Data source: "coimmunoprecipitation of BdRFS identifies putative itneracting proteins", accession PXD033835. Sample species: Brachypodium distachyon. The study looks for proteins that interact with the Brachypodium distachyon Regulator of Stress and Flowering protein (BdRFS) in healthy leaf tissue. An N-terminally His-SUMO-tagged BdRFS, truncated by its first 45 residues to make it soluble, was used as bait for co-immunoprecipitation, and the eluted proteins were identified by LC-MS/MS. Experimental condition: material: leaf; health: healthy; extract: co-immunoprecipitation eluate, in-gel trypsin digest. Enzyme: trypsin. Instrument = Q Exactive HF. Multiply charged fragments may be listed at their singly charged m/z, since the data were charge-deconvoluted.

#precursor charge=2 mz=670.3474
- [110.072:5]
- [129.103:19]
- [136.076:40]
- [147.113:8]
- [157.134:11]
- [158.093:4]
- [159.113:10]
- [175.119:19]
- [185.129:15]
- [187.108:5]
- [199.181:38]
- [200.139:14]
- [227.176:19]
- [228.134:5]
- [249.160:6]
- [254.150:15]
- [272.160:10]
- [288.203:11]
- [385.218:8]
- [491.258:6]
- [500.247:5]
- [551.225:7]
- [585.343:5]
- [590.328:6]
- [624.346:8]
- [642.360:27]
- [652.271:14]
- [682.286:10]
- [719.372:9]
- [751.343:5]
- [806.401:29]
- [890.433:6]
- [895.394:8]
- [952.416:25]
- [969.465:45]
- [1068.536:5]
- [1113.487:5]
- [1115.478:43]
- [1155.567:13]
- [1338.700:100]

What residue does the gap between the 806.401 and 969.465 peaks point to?
The gap is 163.064, which matches tyrosine (Y), residue mass 163.063.

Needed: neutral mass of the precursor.
The value is 1338.680 Da, the product of (m/z − 1.00728) and 2.

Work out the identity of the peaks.
y1 175.119 | y4 491.258 | y5 590.328 | y6 719.372 | y7 806.401 | y8 969.465 | y9 1068.536 | y10 1155.567 | b2 185.129 | b3 272.160 | y1-NH3 158.093 | b3-H2O 254.150 | a2 157.134 | immonium Y 136.076

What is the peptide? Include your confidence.
LASVYSEVQTSR - 0.99

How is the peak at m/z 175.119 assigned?
m/z 175.119: y1, the last residue (R), charge 1+.

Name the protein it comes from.
Pyrophosphate--fructose 6-phosphate 1-phosphotransferase subunit beta (LOC100846583, I1GZB7), residues 21 to 32.

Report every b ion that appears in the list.
b2 and b3.